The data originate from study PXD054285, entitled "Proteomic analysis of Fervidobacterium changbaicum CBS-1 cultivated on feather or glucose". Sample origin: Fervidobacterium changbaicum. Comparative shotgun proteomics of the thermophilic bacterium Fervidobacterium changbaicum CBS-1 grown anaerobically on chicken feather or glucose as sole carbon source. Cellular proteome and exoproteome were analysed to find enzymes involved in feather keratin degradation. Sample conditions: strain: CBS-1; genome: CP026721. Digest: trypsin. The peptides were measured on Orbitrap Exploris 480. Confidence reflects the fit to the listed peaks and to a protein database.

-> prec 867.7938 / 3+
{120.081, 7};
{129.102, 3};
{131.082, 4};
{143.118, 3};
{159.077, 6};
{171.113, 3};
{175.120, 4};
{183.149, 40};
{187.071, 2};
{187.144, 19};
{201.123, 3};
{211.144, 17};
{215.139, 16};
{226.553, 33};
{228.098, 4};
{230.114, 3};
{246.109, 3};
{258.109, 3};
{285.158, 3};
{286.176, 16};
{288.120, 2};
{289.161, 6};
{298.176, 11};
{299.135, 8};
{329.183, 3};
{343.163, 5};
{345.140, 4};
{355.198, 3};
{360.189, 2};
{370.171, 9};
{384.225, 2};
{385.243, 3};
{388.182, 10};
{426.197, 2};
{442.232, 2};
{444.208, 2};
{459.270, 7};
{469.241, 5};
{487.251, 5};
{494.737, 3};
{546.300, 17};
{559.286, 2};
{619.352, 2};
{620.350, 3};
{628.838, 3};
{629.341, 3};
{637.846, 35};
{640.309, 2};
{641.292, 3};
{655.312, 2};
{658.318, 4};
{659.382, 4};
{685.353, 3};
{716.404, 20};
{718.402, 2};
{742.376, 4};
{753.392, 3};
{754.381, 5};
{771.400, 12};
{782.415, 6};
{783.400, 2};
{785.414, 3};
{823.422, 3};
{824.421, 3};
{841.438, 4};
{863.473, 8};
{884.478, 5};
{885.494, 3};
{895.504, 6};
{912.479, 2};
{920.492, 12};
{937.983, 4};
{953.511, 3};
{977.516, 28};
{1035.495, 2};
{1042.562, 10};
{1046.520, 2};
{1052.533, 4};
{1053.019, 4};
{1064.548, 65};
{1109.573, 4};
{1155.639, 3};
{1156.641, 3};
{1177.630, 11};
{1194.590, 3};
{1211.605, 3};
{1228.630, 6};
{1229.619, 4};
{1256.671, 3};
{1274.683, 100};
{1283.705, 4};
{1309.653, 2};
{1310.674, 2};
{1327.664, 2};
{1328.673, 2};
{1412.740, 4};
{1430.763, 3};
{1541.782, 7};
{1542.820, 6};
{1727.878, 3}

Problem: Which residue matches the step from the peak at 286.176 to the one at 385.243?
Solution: A residue mass of 99.068, that of valine (V), matches the observed gap of 99.067.

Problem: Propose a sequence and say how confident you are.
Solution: TLAVINDFSVEEQLFLYQSTKR
How sure: very strong, 99%
Lower-ranked matches: none

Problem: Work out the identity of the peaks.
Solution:
120.081  F immonium
175.120  y1
187.144  a2
215.139  b2
286.176  b3
385.243  b4
619.352  y5
771.400  y12^2
782.415  y6
895.504  y7
937.983  y15^2
1042.562  y8
1052.533  y17^2
1155.639  y9
1156.641  y9+i
1283.705  y10
1412.740  y11
1541.782  y12
1727.878  y14